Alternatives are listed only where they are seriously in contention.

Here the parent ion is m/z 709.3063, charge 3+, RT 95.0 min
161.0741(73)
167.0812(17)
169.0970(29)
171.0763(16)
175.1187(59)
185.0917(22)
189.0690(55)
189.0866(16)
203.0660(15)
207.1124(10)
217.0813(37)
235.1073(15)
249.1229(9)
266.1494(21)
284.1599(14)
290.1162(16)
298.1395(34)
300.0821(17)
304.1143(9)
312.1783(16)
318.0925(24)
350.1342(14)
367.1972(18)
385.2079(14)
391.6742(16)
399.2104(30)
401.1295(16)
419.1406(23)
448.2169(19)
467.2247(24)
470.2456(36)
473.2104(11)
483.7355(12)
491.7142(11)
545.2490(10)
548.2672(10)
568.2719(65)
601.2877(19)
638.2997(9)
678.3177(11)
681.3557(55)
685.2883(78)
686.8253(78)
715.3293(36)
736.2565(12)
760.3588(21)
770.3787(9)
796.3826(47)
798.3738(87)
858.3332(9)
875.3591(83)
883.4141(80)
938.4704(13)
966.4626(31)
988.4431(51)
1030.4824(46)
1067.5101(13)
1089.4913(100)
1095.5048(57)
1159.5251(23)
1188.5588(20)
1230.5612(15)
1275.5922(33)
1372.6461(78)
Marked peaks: a2 at 161.0741 | PS-H2O internal at 167.0812 | y1 at 175.1187 | PS internal at 185.0917 | b2 at 189.0690 | TD-CO internal at 189.0866 | DS internal at 203.0660 | TD internal at 217.0813 | PSV-H2O internal at 266.1494 | PSV internal at 284.1599 | b3 at 290.1162 | DSD-H2O internal at 300.0821 | TDS internal at 304.1143 | y2 at 312.1783 | DSD internal at 318.0925 | SDF internal at 350.1342 | PSVT internal at 385.2079 | y3 at 399.2104 | TDSD internal at 419.1406 | y4 at 470.2456 | y9++ at 545.2490 | y5 at 601.2877 | y11++ at 638.2997 | y12-NH3++ at 678.3177 | y12++ at 686.8253 | y6 at 715.3293 | b7-H2O at 736.2565 | y13++ at 760.3588 | y7-NH3 at 858.3332 | y7 at 875.3591 | y8 at 988.4431 | y9 at 1089.4913 | y10 at 1188.5588 | y11 at 1275.5922 | y12 at 1372.6461
Proposed peptide: GMTDSDFPSVTLC(cam)NMASHR
Confidence: confident
Modified residues: carbamidomethylation on C13 | Error: -2.6 ppm | Protein match: MOSC domain protein (SPO0531, Q5LW12) | Residues the ladder does not order: G1-M2, D4-D6
Likely interfering peptide: GGSDRPDLPAEFSDITYER [z=3] - y3 at 467.2247 | b5 at 473.2104 | y4 at 568.2719 | y5 at 681.3557 | b7 at 685.2883 | y6 at 796.3826 | b8 at 798.3738 | y7 at 883.4141 | b10 at 966.4626 | y8 at 1030.4824 | b11 at 1095.5048 | y9 at 1159.5251 | y10 at 1230.5612

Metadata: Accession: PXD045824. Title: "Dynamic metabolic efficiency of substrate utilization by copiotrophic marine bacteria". The study's record names Alteromonas macleodii and Ruegeria pomeroyi DSS-3. The sample: strain: DSS-3; material: cells; medium: glucose + acetate. Proteins were digested with trypsin. Measured on Orbitrap Fusion.